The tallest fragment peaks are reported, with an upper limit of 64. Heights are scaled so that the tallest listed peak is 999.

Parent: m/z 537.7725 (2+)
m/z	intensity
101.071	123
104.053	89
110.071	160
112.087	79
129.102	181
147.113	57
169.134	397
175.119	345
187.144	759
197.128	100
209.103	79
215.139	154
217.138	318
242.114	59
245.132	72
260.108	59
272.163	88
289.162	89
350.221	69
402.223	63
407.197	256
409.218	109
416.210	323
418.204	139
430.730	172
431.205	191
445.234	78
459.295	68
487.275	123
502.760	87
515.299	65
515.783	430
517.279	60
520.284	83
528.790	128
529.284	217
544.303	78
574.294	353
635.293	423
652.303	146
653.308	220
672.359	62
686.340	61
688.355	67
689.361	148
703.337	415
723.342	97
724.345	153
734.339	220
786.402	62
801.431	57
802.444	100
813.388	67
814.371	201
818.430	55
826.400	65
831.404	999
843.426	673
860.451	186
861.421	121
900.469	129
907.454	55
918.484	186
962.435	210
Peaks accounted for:
m/z 175.12: y1
m/z 635.29: y5
m/z 831.40: y7
m/z 416.21: y7 2+
m/z 813.39: y7-H2O
m/z 101.07: Q immonium
m/z 112.09: R-NH3 immonium
Candidates, best first:
  SGVPVSQAC[+71.0371]R (0.35)
  another sequence or form (0.65)

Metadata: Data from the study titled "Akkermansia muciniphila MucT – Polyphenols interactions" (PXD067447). The biological material was derived from Akkermansia muciniphila ATCC BAA-835. Conditions of this sample: strain: MucT (ATCC BAA-835); material: cells; medium: basal medium; treatment: vehicle control; time: 21 h. Protease: trypsin. Which instrument and fragmentation? Orbitrap Exploris 480 and HCD.